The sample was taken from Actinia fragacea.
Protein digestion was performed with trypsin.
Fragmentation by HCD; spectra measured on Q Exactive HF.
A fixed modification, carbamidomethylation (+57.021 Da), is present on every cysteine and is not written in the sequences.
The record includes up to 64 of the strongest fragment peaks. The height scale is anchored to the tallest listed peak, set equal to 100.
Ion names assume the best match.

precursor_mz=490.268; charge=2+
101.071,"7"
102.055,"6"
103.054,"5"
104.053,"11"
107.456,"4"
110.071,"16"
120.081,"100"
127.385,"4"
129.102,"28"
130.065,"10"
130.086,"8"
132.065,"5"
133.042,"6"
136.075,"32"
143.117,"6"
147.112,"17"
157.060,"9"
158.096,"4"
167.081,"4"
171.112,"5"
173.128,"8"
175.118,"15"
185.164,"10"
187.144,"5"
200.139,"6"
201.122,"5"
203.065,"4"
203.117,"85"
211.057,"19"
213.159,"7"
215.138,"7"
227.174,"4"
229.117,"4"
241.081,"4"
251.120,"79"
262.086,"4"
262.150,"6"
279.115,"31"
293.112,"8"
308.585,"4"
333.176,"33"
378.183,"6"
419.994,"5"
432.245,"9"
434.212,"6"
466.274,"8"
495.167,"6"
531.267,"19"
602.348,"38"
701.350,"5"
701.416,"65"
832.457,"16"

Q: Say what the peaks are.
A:
m/z 120.081: immonium F
m/z 251.120: a2
m/z 701.416: y7
m/z 602.348: y6
m/z 333.176: y3
m/z 279.115: b2
m/z 129.102: y1-H2O
m/z 147.112: y1
m/z 832.457: y8
m/z 104.053: immonium M
m/z 185.164: internal VI-CO
m/z 432.245: y4
m/z 130.086: y1-NH3
m/z 213.159: internal VI
m/z 143.117: internal IG-CO
m/z 378.183: b3
m/z 102.055: immonium E
m/z 171.112: internal IG

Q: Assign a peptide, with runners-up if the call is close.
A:
1) FMVIGVGEK | firm

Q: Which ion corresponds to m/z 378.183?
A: m/z: 378.183 | Ion: b3 | Description: the first 3 residues (FMV), charge 1+

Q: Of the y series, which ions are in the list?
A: y1, y3, y4, y6, y7 and y8.